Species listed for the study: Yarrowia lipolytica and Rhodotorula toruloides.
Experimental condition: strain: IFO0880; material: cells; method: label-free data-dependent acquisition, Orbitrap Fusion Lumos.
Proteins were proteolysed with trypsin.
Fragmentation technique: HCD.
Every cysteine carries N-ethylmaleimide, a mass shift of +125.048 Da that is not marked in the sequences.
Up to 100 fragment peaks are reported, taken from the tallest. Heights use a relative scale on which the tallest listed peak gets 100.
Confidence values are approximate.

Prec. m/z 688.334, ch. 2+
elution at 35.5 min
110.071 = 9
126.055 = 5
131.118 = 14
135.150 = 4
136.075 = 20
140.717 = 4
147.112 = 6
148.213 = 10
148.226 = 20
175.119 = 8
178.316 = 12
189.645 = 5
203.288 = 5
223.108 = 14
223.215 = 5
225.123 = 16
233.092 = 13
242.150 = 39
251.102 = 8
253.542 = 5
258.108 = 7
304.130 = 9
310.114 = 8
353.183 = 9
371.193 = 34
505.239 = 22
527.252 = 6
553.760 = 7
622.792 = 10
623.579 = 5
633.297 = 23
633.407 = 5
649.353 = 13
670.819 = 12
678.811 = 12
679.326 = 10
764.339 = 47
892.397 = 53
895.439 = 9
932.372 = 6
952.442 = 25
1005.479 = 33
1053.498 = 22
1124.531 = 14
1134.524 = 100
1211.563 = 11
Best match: LQELQMQGSGER 0.99
PTMs: none; Molecular formula: C55H94N18O21S; Bond coverage: 7 of 11; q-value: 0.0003; Order not shown by the fragments: L1-Q2, G8-E11
Marked peaks: 1134.524: y10, 892.397: y8, 764.339: y7, 242.150: b2, 371.193: b3, 1005.479: y9, 633.297: y6, 505.239: y5, 225.123: b2-NH3, 622.792: y11-H2O++, 679.326: precursor-H2O++, 353.183: b3-H2O, 175.119: y1, 258.108: int QE